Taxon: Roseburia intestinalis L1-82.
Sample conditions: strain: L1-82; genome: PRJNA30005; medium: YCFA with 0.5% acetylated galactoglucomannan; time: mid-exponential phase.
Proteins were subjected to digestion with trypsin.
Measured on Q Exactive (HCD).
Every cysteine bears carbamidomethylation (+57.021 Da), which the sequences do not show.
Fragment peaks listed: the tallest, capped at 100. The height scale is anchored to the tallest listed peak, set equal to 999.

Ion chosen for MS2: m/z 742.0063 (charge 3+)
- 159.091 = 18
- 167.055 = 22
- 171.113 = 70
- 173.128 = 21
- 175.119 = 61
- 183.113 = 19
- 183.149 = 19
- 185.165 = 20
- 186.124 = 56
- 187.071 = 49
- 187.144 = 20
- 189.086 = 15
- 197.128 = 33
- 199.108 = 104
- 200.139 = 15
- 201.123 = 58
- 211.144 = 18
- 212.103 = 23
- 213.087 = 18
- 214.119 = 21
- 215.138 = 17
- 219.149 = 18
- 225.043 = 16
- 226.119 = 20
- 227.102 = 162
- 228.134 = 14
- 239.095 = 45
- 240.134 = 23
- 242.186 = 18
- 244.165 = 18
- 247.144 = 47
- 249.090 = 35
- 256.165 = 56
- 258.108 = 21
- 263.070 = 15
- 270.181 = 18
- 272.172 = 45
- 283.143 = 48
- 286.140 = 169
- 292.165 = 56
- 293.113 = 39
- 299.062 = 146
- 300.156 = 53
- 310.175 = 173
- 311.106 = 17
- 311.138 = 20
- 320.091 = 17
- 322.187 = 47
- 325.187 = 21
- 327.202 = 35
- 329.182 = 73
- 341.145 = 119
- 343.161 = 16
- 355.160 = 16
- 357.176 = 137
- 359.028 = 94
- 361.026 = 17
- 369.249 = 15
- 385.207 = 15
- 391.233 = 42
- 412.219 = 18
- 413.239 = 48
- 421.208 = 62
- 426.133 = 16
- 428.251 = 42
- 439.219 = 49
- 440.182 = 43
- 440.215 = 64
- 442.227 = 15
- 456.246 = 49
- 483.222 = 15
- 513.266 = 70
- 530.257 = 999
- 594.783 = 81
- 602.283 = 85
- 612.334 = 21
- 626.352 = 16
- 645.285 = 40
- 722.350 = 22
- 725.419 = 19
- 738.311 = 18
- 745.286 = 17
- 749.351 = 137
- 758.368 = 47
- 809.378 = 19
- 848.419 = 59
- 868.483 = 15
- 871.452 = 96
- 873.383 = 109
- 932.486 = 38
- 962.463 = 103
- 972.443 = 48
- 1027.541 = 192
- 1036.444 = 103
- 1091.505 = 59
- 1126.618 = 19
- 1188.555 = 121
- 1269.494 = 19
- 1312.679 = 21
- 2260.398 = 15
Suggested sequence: YKVYM[Oxidation]DGYPENVFYEYK (prob. 99%)
Mods: oxidation on M5; Precursor mass error: +4.5 ppm; Cleavages seen: 11 of 16; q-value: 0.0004; Taxon: Roseburia intestinalis; Residues whose order the peaks leave open: Y1-K2, Y4-G7, Y16-K17
Identified fragments:
y2: 310.175
y3: 439.219
y4: 602.283
y5: 749.351
y6: 848.419
y7: 962.463
y8: 1091.505
y9: 1188.555
y9++: 594.783
b2: 292.165
b3: 391.233
b7: 873.383
b8: 1036.444
y3-H2O: 421.208
b7-CH4SO: 809.378
b8-CH4SO: 972.443
internal M[Oxidation]DG: 320.091
internal PEN: 341.145
internal ENV: 343.161
internal YM[Oxidation]D: 426.133
internal FYE: 440.182
internal PENV: 440.215